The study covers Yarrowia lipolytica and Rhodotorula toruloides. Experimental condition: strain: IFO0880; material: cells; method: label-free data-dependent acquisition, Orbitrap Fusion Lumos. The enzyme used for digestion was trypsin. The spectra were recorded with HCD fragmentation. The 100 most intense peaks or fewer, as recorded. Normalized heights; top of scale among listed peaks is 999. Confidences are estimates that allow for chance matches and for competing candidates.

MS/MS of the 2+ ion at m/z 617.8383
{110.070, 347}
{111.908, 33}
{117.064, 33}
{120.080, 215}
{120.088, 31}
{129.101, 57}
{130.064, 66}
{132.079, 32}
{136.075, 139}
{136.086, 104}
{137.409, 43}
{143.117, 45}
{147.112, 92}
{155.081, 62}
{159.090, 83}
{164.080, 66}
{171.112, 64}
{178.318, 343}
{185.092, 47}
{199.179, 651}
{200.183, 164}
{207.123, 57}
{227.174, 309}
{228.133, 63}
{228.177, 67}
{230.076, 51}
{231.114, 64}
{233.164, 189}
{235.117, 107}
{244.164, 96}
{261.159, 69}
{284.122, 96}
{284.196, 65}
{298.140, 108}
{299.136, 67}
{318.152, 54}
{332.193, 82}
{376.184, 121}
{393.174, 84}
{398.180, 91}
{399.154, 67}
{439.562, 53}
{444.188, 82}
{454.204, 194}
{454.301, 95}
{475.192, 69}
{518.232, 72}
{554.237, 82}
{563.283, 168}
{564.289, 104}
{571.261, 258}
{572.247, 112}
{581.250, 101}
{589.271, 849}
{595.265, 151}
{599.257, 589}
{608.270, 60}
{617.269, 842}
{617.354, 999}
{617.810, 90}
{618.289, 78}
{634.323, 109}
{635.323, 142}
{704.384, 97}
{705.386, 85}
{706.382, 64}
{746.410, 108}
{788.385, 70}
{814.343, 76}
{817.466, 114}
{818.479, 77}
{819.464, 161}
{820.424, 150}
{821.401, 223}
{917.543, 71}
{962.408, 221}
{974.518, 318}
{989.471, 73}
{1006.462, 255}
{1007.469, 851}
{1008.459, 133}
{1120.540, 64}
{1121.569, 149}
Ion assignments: 974.518 y(8); 120.080 F immonium; 233.164 a(2); 1121.569 y(9); 136.075 Y immonium; 376.184 b(3); 746.410 y(6); 244.164 y(2); 454.301 y(4); 147.112 y(1); 261.159 b(2); 129.101 y(1)-H2O
Match: IFDIEYPLPK - 90%
Modifications: none
Chemical formula: C61H91N11O16
Theoretical neutral mass: 1233.6645 Da
Bonds covered: 7 of 9